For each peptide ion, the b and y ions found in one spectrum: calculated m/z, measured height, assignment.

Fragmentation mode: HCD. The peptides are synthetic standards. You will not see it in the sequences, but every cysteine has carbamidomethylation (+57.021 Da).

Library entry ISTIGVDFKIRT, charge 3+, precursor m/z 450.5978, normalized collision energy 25
120.066 1 y1
201.123 10 b2
259.176 1 y4(2+)
276.167 3 y2
302.171 1 b3
332.711 10 y5(2+)
389.251 4 y3
390.224 2 y6(2+)
439.758 2 y7(2+)
468.269 31 y8(2+)
517.346 2 y4
524.811 26 y9(2+)
575.335 55 y10(2+)
618.851 100 y11(2+)
664.414 5 y5
779.441 10 y6
878.509 2 y7
935.531 18 y8
961.535 1 b9
1048.615 2 y9

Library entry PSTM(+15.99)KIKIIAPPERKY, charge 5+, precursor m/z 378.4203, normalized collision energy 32
182.081 6 y1
185.092 7 b2
199.111 1 y4(3+)
233.642 3 y3(2+)
263.813 4 y6(3+)
281.139 1 b5(2+)
286.140 3 b3
305.849 1 b8(3+)
310.176 2 y2
325.187 1 y8(3+)
337.681 2 b6(2+)
343.544 1 b9(3+)
346.690 37 y5(2+)
395.216 100 y6(2+)
399.574 1 b11(3+)
401.728 8 b7(2+)
430.735 9 y7(2+)
433.175 2 b4
443.275 1 y11(3+)
458.270 7 b8(2+)
466.277 6 y3
485.973 1 y12(3+)
487.277 1 y8(2+)
514.812 1 b9(2+)
543.819 1 y9(2+)
550.331 2 b10(2+)
561.270 3 b5
595.320 8 y4
674.354 3 b6
692.373 59 y5
789.425 9 y6
802.449 1 b7
860.462 2 y7
973.547 1 y8

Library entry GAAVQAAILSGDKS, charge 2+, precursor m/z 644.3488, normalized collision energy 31
106.050 1 y1
129.066 15 b2
200.103 100 b3
234.145 10 y2
299.171 39 b4
349.172 3 y3
360.200 1 y7(2+)
406.193 15 y4
427.230 6 b5
493.225 37 y5
495.267 4 y10(2+)
498.267 7 b6
544.801 3 y11(2+)
569.304 6 b7
606.309 34 y6
682.388 4 b8
719.393 19 y7
790.430 35 y8
795.472 1 b9
861.468 52 y9
989.526 49 y10
1054.553 1 b12
1088.595 9 y11
1159.632 3 y12

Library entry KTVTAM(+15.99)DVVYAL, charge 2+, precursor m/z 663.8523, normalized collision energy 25
132.102 19 y1
203.139 57 y2
329.218 3 b3
366.202 30 y3
430.266 4 b4
431.721 15 b8(2+)
465.271 4 y4
481.255 27 b9(2+)
501.303 4 b5
562.786 39 b10(2+)
598.305 31 b11(2+)
648.339 4 b6
763.365 4 b7
862.434 22 b8
961.502 100 b9
1097.555 4 y10
1124.566 46 b10
1195.603 13 b11